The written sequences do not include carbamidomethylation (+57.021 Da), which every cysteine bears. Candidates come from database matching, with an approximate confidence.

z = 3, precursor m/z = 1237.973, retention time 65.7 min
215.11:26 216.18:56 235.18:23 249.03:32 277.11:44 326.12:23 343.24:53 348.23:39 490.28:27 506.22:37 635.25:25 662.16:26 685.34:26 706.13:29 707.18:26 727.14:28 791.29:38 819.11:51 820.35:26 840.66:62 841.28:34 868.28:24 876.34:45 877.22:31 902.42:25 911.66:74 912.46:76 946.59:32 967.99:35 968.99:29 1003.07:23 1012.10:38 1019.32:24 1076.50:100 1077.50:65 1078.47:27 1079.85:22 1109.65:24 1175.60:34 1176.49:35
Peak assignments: -
Proposed peptides: no peptide assigned
Precursor neutral mass: 3710.897 Da

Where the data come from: Organism(s): Bacillus subtilis subsp. subtilis NCIB 3610 = ATCC 6051 = DSM 10. Sample details: strain: NCIB 3610; material: pellicle biofilm cells; time: 28 h. The enzyme used for digestion was trypsin. The method of fragmentation was HCD. Fragment tolerance: 0.5 m/z.